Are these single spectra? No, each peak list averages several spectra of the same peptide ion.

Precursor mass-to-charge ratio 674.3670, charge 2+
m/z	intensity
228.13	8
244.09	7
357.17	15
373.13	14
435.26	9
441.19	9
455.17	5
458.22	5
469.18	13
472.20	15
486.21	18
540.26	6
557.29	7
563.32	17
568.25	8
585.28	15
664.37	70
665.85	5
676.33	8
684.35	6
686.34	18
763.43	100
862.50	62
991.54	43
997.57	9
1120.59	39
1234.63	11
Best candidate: INEEVVTQFLR
Chance of being right: 99%
Other possibilities: -
Modifications: none
Elemental formula: C60H98N16O19
Calculated monoisotopic mass: 1346.7194 Da
Share of listed intensity explained: 90%
Cleavages seen: 8 of 10
Peak labels:
228.13	8	b2
244.09	7	internal NE
357.17	15	b3
373.13	14	internal NEE
435.26	9	y3
441.19	9	unknown
455.17	5	unknown
458.22	5	a4
469.18	13	b4-NH3
472.20	15	internal NEEV
486.21	18	b4
540.26	6	unknown
557.29	7	a5
563.32	17	y4
568.25	8	b5-NH3
585.28	15	b5
664.37	70	y5
665.85	5	p-NH3²⁺
676.33	8	unknown
684.35	6	b6
686.34	18	unknown
763.43	100	y6
862.50	62	y7
991.54	43	y8
997.57	9	unknown
1120.59	39	y9
1234.63	11	y10

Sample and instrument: This sample is of Zea mays origin. Precursor fragmentation: CID.